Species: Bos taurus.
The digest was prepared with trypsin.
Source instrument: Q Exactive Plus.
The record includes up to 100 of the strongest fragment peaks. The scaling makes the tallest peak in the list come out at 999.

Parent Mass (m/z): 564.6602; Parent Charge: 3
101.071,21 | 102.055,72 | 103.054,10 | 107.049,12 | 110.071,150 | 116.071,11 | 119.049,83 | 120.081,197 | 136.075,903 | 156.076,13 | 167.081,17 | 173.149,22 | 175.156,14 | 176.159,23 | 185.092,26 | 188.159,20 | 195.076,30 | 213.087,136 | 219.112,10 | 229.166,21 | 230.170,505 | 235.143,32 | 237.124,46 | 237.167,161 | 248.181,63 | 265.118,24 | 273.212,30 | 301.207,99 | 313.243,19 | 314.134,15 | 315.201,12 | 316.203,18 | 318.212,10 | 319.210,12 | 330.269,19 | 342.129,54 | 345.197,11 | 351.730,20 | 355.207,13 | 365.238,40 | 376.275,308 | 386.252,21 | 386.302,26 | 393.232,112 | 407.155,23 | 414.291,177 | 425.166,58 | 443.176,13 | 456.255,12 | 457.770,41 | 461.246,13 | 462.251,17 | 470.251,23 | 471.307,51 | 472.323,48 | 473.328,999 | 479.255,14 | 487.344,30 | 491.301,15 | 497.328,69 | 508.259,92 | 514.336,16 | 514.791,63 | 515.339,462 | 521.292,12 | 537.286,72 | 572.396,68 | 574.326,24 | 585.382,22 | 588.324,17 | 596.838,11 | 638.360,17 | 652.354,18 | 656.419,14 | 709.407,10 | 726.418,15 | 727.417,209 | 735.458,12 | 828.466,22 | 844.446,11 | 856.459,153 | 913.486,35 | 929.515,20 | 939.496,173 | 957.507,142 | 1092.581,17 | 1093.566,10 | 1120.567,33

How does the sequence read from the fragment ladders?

A precursor at m/z 564.6602 with charge 3+ means a neutral mass of 1690.959 Da.

y series, C-terminal end first, starting from the mass of water plus a proton (19.018):
y1 376.275: +357.257 = K(+229.16)
y2 473.328: +97.053 = P
y3 572.396: +99.068 = V
y4 735.458: +163.062 = Y
From the end of the y ladder to the whole peptide (MH+): 956.51 = a gap of unknown composition

For the b series, read from the N-terminus and start from a proton (1.007):
b1 301.207: +300.200 = A with the terminal +229.16
b2 414.291: +113.084 = L/I
b3 515.339: +101.048 = T
b5 727.417: +212.078 = maybe D + P; order not shown
b6 856.459: +129.042 = E
b7 957.507: +101.048 = T
b8 1120.567: +163.060 = Y
Mass difference, last b ion to MH+ minus H2O: 553.39 = a gap of unknown composition

From these steps alone: [TMT6plex]-ALT(212.078 Da)ETYVPK[TMT6plex]. I and L are not distinguished.

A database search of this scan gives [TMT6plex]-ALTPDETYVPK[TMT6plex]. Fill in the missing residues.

212.078 Da is PD, whose residues add up to 212.080.
Its calculated mass is 1690.955 Da, and the precursor gives 1690.959.

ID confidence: 99%
Explained peaks: 473.328: y2; 136.075: imm(Y); 230.170: tag ion; 515.339: b3; 376.275: y1; 727.417: b5; 414.291: b2; 939.496: b7-H2O; 237.167: y2++; 856.459: b6; 957.507: b7; 213.087: internal PD; 301.207: b1; 102.055: imm(E); 497.328: b3-H2O; 572.396: y3; 342.129: internal PDE; 237.124: internal TY-CO; 1120.567: b8; 273.212: a1; 487.344: a3; 185.092: internal PD-CO; 265.118: internal TY; 828.466: a6; 929.515: a7; 1092.581: a8; 314.134: internal TPD; 443.176: internal TPDE; 735.458: y4; 709.407: b5-H2O